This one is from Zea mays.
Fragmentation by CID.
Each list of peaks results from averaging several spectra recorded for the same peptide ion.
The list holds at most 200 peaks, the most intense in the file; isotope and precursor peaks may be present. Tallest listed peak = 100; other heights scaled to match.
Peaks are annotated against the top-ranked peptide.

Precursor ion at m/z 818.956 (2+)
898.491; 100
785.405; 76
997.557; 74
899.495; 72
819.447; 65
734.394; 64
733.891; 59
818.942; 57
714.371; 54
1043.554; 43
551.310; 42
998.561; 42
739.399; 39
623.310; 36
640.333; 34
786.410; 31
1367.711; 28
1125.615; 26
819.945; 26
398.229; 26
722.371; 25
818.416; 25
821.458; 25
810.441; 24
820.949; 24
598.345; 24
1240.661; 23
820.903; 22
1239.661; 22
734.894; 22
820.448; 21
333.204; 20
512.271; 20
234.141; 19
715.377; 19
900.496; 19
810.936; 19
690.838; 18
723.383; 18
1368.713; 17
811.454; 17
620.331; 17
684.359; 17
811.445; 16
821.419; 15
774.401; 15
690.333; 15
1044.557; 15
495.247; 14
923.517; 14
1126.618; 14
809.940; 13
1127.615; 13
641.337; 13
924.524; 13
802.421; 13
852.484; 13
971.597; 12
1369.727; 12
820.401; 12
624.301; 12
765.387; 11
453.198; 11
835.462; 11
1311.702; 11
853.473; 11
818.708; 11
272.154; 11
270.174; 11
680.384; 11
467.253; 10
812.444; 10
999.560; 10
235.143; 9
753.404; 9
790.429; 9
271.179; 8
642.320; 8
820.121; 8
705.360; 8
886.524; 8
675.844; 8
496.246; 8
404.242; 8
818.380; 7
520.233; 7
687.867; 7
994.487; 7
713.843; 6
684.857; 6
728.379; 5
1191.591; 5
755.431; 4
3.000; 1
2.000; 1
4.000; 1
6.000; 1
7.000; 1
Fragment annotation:
- y2, 234.141
- b3, 270.174
- y3, 333.204
- b5, 398.229
- y4, 404.242
- b6-NH3, 495.247
- b6-NH3 13C, 496.246
- b6, 512.271
- y5, 551.310
- y11++, 620.331
- b7-NH3, 623.310
- b7, 640.333
- b7 13C, 641.337
- y13-NH3++, 675.844
- y13++, 684.359
- y13++ 13C, 684.857
- y6, 714.371
- y6 13C, 715.377
- b8-NH3, 722.371
- b8-NH3 13C, 723.383
- y14++, 733.891
- y14++ 13C, 734.394
- y14++ 13C2, 734.894
- b8, 739.399
- y7, 785.405
- y7 13C, 786.410
- y15++, 790.429
- parent-H2O++, 809.940
- parent-NH3++, 810.441
- parent-NH3++ 13C, 810.936
- parent-NH3++ 13C2, 811.445
- parent++, 818.942
- parent++ 13C, 819.447
- parent++ 13C2, 819.945
- parent++ 13C3, 820.448
- b9-NH3, 835.462
- b9, 852.484
- y8, 898.491
- y8 13C, 899.495
- y8 13C2, 900.496
- b10, 923.517
- b10 13C, 924.524
- y9, 997.557
- y9 13C, 998.561
- y9 13C2, 999.560
- y10, 1125.615
- y10 13C, 1126.618
- y10 13C2, 1127.615
- y11, 1239.661
- y11 13C, 1240.661
- y13, 1367.711
- y13 13C, 1368.713
- y13 13C2, 1369.727
Ranking:
  GLVGANQVLAYFAVSK - confident, 99%
Molecular formula: C76H121N19O21
Share of listed intensity explained: 74%
Stretches of unproven order: G4-A5, S15-K16